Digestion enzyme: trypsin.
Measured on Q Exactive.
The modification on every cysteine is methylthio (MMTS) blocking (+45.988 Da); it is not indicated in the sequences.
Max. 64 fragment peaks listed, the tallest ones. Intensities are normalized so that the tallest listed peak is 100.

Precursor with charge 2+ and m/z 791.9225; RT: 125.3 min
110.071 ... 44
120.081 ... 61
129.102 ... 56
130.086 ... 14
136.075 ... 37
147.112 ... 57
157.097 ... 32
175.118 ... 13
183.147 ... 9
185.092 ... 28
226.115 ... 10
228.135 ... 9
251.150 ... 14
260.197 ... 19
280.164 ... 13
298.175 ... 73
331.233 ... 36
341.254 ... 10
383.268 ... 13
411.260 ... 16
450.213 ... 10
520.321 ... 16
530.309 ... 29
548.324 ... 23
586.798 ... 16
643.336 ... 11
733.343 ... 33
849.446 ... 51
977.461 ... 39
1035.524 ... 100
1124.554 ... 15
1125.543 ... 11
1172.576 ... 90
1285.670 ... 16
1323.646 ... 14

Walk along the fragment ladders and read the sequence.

Given a precursor m/z of 791.9225 and a charge of 2+, the neutral mass equals 1581.830 Da.

y fragments, read from the C-terminus, starting with one water and one proton (19.018):
y1 147.112: +128.094 = K
y2 260.197: +113.085 = L/I
y3 331.233: +71.036 = A
y ion 849.446: +518.213 = a stretch of undetermined residues
y ion 1035.524: +186.078 = W
y ion 1172.576: +137.052 = H
y ion 1285.670: +113.094 = L/I
Last y -> MH+ (whole peptide): 297.17 = a stretch of undetermined residues

Beginning at a proton (1.007), read the b ions from the N-terminus:
b2 185.092: +184.085 = possibly P + S
b3 298.175: +113.083 = L/I
b4 411.260: +113.085 = L/I
b5 548.324: +137.064 = H
b ion 1124.554: +576.230 = a stretch of undetermined residues
b ion 1323.646: +199.092 = possibly A + Q
Last b -> MH+ - H2O (whole peptide): 241.18 = possibly K + L/I

Across the two ladders, b 1124.554 to the complement of y 849.446: 390.16 = a stretch of undetermined residues
Across the two ladders, b 1124.554 to the complement of y 331.233: 128.06 = Q

Reading, N- to C-terminus: [gap 184.085]LLHW[gap 390.16]QALK (unresolved stretches are given as masses). I and L are not distinguished.

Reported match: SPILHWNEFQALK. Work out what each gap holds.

SP accounts for the 184.085 gap (calc. 184.085).
NEF accounts for the 390.16 gap (calc. 390.154).
The whole peptide comes to 1581.830 Da, against 1581.830 measured.

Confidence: 99%
Ions assigned:
m/z 110.071: imm H
m/z 120.081: imm F
m/z 129.102: y1-H2O
m/z 130.086: y1-NH3
m/z 147.112: y1
m/z 157.097: a2
m/z 185.092: b2
m/z 251.150: internal LH
m/z 260.197: y2
m/z 280.164: b3-H2O
m/z 298.175: b3
m/z 331.233: y3
m/z 411.260: b4
m/z 520.321: a5
m/z 530.309: b5-H2O
m/z 548.324: b5
m/z 586.798: y9^2
m/z 643.336: y10^2
m/z 849.446: y7
m/z 1035.524: y8
m/z 1124.554: b9
m/z 1172.576: y9
m/z 1285.670: y10
m/z 1323.646: b11